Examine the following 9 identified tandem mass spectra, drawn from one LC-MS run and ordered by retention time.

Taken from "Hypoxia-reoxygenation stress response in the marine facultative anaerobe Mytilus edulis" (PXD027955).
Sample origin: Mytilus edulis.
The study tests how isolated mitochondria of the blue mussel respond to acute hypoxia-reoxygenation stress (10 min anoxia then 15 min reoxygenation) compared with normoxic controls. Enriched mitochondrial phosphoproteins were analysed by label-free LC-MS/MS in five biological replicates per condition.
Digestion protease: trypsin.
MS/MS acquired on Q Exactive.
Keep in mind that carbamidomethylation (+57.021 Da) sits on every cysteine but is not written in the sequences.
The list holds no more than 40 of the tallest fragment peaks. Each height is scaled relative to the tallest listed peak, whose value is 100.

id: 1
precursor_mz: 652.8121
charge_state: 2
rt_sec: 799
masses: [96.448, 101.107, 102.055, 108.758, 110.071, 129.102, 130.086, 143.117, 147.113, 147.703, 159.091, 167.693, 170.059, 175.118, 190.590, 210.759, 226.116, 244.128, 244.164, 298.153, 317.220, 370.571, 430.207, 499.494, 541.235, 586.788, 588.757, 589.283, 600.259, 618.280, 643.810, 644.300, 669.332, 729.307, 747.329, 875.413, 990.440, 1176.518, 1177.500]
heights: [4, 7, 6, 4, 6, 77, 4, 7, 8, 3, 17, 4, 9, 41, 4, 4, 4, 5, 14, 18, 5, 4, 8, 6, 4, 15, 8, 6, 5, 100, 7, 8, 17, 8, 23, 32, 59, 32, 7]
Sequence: KWDKEPSSGDR, probability 99%
PTMs: none
Chemical formula: C55H85N17O20
Error: -4.6 ppm
Backbone bonds with an ion: 6 of 10
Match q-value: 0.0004
Protein match: EEF2 (MEDL_35982, A0A8S3SWV3)
Order taken from the database: P6-D10
Marked peaks:
* 618.280 = y6
* 990.440 = y9
* 175.118 = y1
* 1176.518 = y10
* 875.413 = y8
* 747.329 = y7
* 298.153 = b2-NH3
* 159.091 = Imm-W
* 669.332 = b5-H2O
* 644.300 = precursor-NH3++
* 588.757 = y10++
* 430.207 = b3
* 729.307 = y7-H2O
* 101.107 = a1
* 643.810 = precursor-H2O++
* 102.055 = Imm-E
* 244.128 = DK internal

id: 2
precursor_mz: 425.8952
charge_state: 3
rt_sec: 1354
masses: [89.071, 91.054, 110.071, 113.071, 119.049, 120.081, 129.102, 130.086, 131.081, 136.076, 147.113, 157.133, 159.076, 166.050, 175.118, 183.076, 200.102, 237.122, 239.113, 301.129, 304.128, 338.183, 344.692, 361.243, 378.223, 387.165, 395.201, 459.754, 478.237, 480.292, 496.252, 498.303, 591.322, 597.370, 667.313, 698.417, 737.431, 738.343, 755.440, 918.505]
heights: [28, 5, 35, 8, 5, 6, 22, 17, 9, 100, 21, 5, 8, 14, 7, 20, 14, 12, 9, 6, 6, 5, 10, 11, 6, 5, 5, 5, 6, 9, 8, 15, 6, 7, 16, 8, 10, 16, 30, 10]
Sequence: AQGTYGTVHTIK, probability 99%
PTMs: none
Chemical formula: C56H90N16O18
Error: +1.5 ppm
Backbone bonds with an ion: 8 of 11
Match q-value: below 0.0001
Protein match: Methyltransferase FkbM domain-containing protein (MEDL_57138, A0A8S3URS7)
Order taken from the database: A1-Q2, G3-T4, T10-I11
Marked peaks:
* 136.076 = Imm-Y
* 110.071 = Imm-H
* 755.440 = y7
* 129.102 = y1-H2O
* 147.113 = y1
* 183.076 = b2-NH3
* 130.086 = y1-NH3
* 498.303 = y4
* 200.102 = b2
* 361.243 = y3
* 918.505 = y8
* 737.431 = y7-H2O
* 480.292 = y4-H2O
* 239.113 = b3-H2O
* 131.081 = GT-CO internal
* 159.076 = GT internal
* 698.417 = y6
* 597.370 = y5
* 378.223 = y7++
* 395.201 = GTVH internal
* 338.183 = TVH internal
* 459.754 = y8++

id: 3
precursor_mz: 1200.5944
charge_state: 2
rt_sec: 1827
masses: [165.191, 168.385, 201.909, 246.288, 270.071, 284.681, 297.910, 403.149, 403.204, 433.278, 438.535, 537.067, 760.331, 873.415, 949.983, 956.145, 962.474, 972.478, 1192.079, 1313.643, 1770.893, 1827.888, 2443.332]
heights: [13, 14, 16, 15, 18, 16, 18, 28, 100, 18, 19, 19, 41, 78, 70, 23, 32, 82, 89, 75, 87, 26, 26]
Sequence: VSAEDKGTGNKNNIVIQNDNNR, probability 90%
PTMs: none
Chemical formula: C96H162N34O38
Error: -1.9 ppm
Backbone bonds with an ion: 7 of 21
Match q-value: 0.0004
Protein match: HSPA5 (MEDL_40066, A0A8S3T5E1)
Order taken from the database: V1-D5, G7-K11, N12-I14, Q17-D19, N20-R22
Marked peaks:
* 403.204 = y3
* 1192.079 = precursor-NH3++
* 1770.893 = y16
* 972.478 = y8
* 873.415 = y7
* 1313.643 = y11
* 949.983 = y17++
* 760.331 = y6

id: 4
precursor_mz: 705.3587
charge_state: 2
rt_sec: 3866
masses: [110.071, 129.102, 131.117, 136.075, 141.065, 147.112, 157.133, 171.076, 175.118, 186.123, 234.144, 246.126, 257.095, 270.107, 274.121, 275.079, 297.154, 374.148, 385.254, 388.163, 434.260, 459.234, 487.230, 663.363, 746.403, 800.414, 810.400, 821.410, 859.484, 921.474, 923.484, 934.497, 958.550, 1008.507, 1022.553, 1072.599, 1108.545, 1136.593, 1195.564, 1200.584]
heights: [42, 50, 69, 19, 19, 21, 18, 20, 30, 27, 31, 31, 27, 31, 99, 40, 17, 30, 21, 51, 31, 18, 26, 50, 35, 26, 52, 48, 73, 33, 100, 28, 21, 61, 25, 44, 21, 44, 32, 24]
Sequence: LCNVLM[+15.9949]TQSLSK, probability 99%
PTMs: oxidation on M6
Chemical formula: C58H104N16O20S2
Error: -1.8 ppm
Backbone bonds with an ion: 8 of 11
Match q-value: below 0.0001
Protein match: Uncharacterized protein (MEDL_12583, A0A8S3QXK3)
Order taken from the database: L1-C2, T7-Q8, S9-L10
Marked peaks:
* 923.484 = y8
* 274.121 = b2
* 859.484 = y8-CH4SO
* 810.400 = y7
* 388.163 = b3
* 129.102 = y1-H2O
* 663.363 = y6
* 1072.599 = y10-CH4SO
* 1136.593 = y10
* 746.403 = y7-CH4SO
* 434.260 = y4
* 234.144 = y2
* 246.126 = a2
* 374.148 = CNV internal
* 487.230 = b4
* 1022.553 = y9
* 147.112 = y1
* 958.550 = y9-CH4SO
* 459.234 = a4

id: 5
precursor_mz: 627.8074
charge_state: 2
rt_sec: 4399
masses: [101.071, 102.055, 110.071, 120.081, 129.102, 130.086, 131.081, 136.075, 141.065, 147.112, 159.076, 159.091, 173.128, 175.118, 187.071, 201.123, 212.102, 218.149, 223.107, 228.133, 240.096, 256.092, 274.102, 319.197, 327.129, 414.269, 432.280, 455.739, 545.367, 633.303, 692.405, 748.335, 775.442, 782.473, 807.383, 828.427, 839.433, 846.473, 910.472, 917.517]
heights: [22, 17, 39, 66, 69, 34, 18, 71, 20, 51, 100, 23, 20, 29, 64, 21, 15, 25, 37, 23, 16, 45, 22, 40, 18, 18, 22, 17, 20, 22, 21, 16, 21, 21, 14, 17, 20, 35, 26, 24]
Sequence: DASAAM[+15.9949]M[+15.9949]LLTAK, probability 99%
PTMs: oxidation on M6 and oxidation on M7
Chemical formula: C51H91N13O19S2
Error: +0.5 ppm
Backbone bonds with an ion: 10 of 11
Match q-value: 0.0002
Order taken from the database: D1-A2
Marked peaks:
* 159.076 = a2
* 129.102 = y1-H2O
* 187.071 = b2
* 147.112 = y1
* 256.092 = b3-H2O
* 319.197 = y3
* 846.473 = y8-CH4SO
* 130.086 = y1-NH3
* 910.472 = y8
* 218.149 = y2
* 274.102 = b3
* 432.280 = y4
* 201.123 = y2-NH3
* 692.405 = y6
* 839.433 = y7
* 545.367 = y5
* 327.129 = b4-H2O
* 414.269 = y4-H2O
* 455.739 = y8++

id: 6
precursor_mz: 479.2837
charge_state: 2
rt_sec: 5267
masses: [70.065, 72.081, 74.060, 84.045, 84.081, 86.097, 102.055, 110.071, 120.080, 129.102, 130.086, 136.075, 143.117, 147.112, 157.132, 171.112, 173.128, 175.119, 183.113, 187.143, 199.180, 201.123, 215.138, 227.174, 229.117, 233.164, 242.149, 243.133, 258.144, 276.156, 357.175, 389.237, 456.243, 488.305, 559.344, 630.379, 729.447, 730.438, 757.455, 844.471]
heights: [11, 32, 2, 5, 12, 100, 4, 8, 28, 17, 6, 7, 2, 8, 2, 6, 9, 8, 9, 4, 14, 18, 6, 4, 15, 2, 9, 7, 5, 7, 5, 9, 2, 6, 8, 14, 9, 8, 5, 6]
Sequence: LDVAAVLEK, probability 99%
PTMs: none
Chemical formula: C43H76N10O14
Error: -1.5 ppm
Backbone bonds with an ion: 8 of 8
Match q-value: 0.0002
Protein match: Netrin receptor UNC5 (MEDL_34559, A0A8S3SWK4)
Order taken from the database: none
Marked peaks:
* 86.097 = Imm-L/I
* 72.081 = Imm-V
* 201.123 = a2
* 129.102 = y1-H2O
* 229.117 = b2
* 630.379 = y6
* 84.081 = Imm-K-NH3
* 729.447 = y7
* 242.149 = VAA internal
* 389.237 = y3
* 147.112 = y1
* 559.344 = y5
* 243.133 = LE internal
* 276.156 = y2
* 844.471 = y8
* 130.086 = y1-NH3
* 488.305 = y4
* 215.138 = LE-CO internal
* 171.112 = VA internal
* 258.144 = y2-H2O
* 357.175 = DVAA internal
* 84.045 = Imm-E-H2O
* 102.055 = Imm-E
* 143.117 = VA-CO internal

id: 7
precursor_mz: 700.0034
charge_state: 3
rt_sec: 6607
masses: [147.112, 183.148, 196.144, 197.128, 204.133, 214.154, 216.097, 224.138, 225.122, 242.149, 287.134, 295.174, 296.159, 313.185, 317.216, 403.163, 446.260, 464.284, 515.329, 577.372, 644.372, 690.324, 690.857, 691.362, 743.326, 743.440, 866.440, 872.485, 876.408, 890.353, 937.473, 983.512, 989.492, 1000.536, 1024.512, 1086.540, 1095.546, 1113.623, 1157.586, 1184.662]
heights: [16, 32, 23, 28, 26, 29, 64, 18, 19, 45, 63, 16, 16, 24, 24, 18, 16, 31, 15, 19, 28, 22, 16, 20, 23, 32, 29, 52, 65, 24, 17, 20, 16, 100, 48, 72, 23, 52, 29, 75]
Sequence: IQGSNQDM[+15.9949]LASACELFLGK, probability 99%
PTMs: oxidation on M8
Chemical formula: C88H144N24O31S2
Error: +0.6 ppm
Backbone bonds with an ion: 11 of 18
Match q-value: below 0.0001
Protein match: FLOT (MEDL_56872, A0A8S3UFP1)
Order taken from the database: I1-Q2, G3-D7, M8-L9, C13-E14
Marked peaks:
* 1024.512 = y9
* 242.149 = b2
* 464.284 = y4
* 214.154 = a2
* 866.440 = y7
* 204.133 = y2
* 317.216 = y3
* 743.326 = b7
* 1095.546 = y10
* 577.372 = y5
* 225.122 = b2-NH3
* 224.138 = b2-H2O
* 403.163 = CEL internal
* 937.473 = y8
* 147.112 = y1
Further peaks fit a co-eluting peptide: QLAPIWDELGEK, charge 2, m/z 699.87; its peaks: b3 313.185, y4 446.260, y6 690.324, y7 876.408, y8 989.492, y9 1086.540

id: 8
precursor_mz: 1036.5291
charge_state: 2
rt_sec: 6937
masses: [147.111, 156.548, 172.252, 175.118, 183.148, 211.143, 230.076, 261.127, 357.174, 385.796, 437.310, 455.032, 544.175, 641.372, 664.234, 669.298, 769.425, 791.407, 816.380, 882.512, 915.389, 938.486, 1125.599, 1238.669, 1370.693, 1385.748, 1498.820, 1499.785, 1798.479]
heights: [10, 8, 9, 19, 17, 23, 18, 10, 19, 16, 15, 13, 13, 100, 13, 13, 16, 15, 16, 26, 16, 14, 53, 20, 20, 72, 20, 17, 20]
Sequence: DNAESGIFIQDIQPGGIAAR, probability 90%
PTMs: none
Chemical formula: C89H142N26O31
Error: +4.9 ppm
Backbone bonds with an ion: 9 of 19
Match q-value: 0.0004
Protein match: MPDZ (MEDL_13354, A0A8S3QUQ3)
Order taken from the database: D1-N2, A3-G6, Q10-D11, P14-A19
Marked peaks:
* 641.372 = y7
* 1385.748 = y13
* 1125.599 = y11
* 882.512 = y9
* 1238.669 = y12
* 1498.820 = y14
* 175.118 = y1
* 357.174 = IQD internal
* 230.076 = b2
* 769.425 = y8

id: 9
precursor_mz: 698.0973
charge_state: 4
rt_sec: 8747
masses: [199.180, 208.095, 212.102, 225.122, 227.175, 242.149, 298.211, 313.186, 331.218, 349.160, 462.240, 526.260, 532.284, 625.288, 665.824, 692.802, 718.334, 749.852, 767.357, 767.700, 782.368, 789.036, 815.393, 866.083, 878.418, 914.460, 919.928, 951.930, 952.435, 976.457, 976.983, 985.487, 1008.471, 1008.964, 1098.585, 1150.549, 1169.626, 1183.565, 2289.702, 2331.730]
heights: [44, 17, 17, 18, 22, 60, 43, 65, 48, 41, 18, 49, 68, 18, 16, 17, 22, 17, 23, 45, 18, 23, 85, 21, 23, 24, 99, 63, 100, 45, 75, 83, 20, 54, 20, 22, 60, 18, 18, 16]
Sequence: LQALPNHLFEELAM[+15.9949]DVYDEVDRR, probability 90%
PTMs: oxidation on M14
Chemical formula: C122H189N33O40S
Error: +4.0 ppm
Backbone bonds with an ion: 9 of 22
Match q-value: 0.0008
Protein match: GIT2 (MEDL_40027, A0A8S3T8K4)
Order taken from the database: L1-Q2, L4-N6, F9-L12, A13-D15, Y17-D21
Marked peaks:
* 952.435 = y7
* 919.928 = y15-CH4SO++
* 313.186 = b3
* 951.930 = y15++
* 242.149 = b2
* 526.260 = y8++
* 331.218 = y2
* 349.160 = PNH internal
* 718.334 = y17+++
* 1008.471 = y16++
* 225.122 = b2-NH3
* 692.802 = y11++
Further peaks fit a co-eluting peptide: LLAIAVGTDFTFK, charge 2, m/z 698.40; its peaks: b2 227.175, b3 298.211, y7 815.393, y8 914.460, y10 1098.585